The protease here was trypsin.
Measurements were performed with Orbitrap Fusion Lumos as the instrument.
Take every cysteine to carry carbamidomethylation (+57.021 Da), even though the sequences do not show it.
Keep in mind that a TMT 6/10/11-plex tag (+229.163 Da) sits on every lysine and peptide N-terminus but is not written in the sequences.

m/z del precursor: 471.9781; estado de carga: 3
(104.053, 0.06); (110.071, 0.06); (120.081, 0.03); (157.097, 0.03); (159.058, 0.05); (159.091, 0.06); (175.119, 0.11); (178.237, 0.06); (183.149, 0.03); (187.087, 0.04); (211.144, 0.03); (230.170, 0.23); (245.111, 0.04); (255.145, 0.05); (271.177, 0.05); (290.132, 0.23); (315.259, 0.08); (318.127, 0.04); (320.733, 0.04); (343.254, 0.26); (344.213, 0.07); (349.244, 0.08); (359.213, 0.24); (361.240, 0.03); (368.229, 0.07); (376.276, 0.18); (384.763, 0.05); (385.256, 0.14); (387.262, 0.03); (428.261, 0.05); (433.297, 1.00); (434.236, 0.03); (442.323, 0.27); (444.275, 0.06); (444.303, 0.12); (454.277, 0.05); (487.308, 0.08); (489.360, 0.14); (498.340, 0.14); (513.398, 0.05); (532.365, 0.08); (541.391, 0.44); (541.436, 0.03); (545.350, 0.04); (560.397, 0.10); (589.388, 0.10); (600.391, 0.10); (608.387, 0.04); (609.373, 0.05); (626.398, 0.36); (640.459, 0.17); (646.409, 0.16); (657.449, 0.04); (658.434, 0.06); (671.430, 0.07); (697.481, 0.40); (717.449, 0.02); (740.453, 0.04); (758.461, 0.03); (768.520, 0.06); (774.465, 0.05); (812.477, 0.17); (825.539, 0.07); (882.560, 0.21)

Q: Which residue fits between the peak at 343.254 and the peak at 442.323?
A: The difference is 99.069, which corresponds to valine (V), residue mass 99.068.

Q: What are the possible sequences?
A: LVVVGAGGVGK (very high, 99%)

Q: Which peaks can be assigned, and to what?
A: 376.276: y1 | 433.297: y2 | 532.365: y3 | 589.388: y4 | 646.409: y5 | 717.449: y6 | 774.465: y7 | 343.254: b1 | 442.323: b2 | 541.391: b3 | 640.459: b4 | 697.481: b5 | 768.520: b6 | 825.539: b7 | 882.560: b8 | 315.259: a1 | 513.398: a3 | 157.097: int VG | 230.170: whole tag

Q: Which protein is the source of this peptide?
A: KRAS proto-oncogene, GTPase (KRAS, A0ABI7XVY9), residues 6 to 16.

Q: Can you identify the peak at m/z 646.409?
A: m/z 646.409 corresponds to y5, i.e. the last 5 residues (GGVGK), charge 1+.

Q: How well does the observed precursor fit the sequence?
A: The error is +0.3 ppm relative to the theoretical m/z of 471.9780.